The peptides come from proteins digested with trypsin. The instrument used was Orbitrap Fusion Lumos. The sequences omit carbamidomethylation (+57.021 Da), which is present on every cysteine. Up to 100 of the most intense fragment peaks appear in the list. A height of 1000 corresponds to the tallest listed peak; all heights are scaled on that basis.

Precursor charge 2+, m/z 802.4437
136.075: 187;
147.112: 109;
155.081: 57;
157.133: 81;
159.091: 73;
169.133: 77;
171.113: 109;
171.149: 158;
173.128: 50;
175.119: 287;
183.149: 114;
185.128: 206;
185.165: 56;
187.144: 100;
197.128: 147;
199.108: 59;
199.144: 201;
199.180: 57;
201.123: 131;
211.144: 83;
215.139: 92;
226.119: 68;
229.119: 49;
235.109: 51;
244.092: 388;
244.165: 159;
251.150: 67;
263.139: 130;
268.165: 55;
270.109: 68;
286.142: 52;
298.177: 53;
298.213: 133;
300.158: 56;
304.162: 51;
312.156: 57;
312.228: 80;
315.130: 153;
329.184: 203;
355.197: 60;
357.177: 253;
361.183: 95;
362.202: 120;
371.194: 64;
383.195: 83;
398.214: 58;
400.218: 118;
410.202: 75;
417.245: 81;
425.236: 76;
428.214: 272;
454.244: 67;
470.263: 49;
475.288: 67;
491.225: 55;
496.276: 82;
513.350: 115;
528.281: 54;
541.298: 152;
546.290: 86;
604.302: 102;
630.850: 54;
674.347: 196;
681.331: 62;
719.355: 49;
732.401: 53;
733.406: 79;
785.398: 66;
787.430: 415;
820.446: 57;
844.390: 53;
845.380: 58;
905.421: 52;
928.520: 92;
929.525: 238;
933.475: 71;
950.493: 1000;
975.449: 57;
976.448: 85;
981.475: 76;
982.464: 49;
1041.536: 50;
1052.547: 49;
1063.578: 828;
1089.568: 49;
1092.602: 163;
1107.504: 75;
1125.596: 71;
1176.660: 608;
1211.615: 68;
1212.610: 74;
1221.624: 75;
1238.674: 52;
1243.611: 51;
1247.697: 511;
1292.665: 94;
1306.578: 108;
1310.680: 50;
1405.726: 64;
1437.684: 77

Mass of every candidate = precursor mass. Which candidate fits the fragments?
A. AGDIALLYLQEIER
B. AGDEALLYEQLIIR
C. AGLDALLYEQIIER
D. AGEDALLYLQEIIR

Option A, AGDIALLYLQEIER. The counts of b and y ions that match are 14 for A, 2 for B, 11 for C and 1 for D.

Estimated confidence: secure, 99%
Annotated peaks: 175.12: y(1) | 304.16: y(2) | 417.25: y(3) | 546.29: y(4) | 674.35: y(5) | 787.43: y(6) | 950.49: y(7) | 1063.58: y(8) | 1176.66: y(9) | 1247.70: y(10) | 244.09: b(3) | 357.18: b(4) | 428.21: b(5) | 541.30: b(6) | 400.22: y(3)-NH3 | 528.28: y(4)-H2O | 933.48: y(7)-NH3 | 410.20: b(5)-H2O | 329.18: a(4) | 157.13: int(IA-CO) | 185.13: int(IA) | 201.12: int(DI-CO) | 229.12: int(DI) | 286.14: int(GDI) | 298.21: int(IAL) | 300.16: int(DIA) | 371.19: int(LQE) | 136.08: Imm-Y